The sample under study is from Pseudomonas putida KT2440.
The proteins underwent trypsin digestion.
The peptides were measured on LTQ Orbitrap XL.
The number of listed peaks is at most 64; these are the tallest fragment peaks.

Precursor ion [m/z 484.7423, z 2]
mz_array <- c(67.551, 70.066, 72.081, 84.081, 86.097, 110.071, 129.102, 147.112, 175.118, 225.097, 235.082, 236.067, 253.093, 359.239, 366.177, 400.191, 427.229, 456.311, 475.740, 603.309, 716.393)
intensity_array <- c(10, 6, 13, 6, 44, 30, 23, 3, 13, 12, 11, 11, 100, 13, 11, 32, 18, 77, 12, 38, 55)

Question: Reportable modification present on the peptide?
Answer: No, nothing to report.

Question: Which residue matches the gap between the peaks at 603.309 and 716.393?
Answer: Gap of 113.084 observed, consistent with residue mass 113.084 for leucine or isoleucine (L/I).

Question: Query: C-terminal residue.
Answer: It is arginine (R).

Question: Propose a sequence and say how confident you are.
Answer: DHIEDLAR 99%

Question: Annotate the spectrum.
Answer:
86.097  imm L/I
110.071  imm H
175.118  y1+
225.097  a2+
235.082  b2-H2O+
253.093  b2+
359.239  y3+
366.177  b3+
427.229  y7++
475.740  precursor-H2O++
603.309  y5+
716.393  y6+

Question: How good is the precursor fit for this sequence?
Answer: Since the calculated m/z is 484.7434, the error works out to -2.3 ppm.

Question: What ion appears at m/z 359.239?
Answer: m/z 359.239 is labelled y3+, which refers to the last 3 residues (LAR), charge 1+.